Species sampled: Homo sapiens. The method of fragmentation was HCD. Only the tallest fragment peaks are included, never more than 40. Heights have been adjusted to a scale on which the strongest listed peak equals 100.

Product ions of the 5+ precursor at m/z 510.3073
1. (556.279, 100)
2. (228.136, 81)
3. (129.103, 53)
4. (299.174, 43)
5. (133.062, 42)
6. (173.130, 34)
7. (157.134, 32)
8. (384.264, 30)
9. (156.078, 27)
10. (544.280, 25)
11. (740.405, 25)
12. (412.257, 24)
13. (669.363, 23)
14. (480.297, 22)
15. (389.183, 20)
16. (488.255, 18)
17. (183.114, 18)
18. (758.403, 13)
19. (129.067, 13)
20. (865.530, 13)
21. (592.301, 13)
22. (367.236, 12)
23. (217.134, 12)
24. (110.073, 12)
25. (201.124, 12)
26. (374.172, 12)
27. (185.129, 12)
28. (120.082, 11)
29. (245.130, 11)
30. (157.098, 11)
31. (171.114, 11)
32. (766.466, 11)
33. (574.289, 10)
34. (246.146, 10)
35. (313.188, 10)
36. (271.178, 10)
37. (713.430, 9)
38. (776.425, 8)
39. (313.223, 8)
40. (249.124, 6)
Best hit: AGVALPFEKSQLTLKVVSAKPKVH
ID confidence: probable, 90%
Modifications: none
Elemental formula: C118H199N31O31
Monoisotopic mass: 2546.4948 Da
Error: +2.1 ppm
Share of listed intensity explained: 36%
Bond coverage: 8 of 23
Organism: Homo sapiens
Observed mass: 2546.500 Da
Order taken from the database: A1-G2, P6-V16, S18-K20, P21-V23
Labelled peaks: [(110.073, "immonium H"), (120.082, "immonium F"), (129.067, "b(2)"), (156.078, "y(1)"), (228.136, "b(3)"), (271.178, "a(4)"), (299.174, "b(4)"), (374.172, "int(PFE)"), (384.264, "a(5)"), (412.257, "b(5)"), (480.297, "y(4)"), (766.466, "y(7)"), (865.530, "y(8)")]